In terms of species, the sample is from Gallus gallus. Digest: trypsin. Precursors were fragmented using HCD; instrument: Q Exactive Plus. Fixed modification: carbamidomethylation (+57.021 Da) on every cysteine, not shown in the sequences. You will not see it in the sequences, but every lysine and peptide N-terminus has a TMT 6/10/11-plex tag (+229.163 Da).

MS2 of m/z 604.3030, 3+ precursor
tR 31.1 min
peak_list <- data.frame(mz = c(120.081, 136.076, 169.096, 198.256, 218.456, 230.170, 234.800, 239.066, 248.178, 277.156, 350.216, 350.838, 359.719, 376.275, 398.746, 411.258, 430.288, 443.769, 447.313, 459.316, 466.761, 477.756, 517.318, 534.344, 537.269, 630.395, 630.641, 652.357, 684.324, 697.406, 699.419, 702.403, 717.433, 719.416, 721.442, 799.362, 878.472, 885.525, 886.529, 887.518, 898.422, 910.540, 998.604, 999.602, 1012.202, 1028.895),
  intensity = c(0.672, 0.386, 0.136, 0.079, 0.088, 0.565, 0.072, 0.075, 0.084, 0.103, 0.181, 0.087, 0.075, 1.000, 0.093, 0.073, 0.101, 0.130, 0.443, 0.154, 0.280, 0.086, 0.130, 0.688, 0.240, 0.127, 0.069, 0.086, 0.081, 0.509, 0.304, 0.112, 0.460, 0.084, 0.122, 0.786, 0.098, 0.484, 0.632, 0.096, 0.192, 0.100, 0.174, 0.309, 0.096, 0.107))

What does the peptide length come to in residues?
10 residues.

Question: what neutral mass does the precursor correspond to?
By the relation M = (m/z − 1.00728) × 3, M is 1809.887 Da.

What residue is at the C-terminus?
Lysine (K).

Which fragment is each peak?
120.081: immonium F
230.170: intact tag
376.275: y1
537.269: b2
652.357: y3
684.324: b3
799.362: b4
898.422: b5

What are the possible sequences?
FCFDVFNEM[Oxidation]K
Chance of being right: 95%
Competing matches: none
Probably co-isolated: SLSLSPALIYSAK (3+, m/z 603.37): b2 430.288, y2 447.313, b3 517.318, y3 534.344, y4 697.406, b5 717.433, b7 885.525, b8 998.604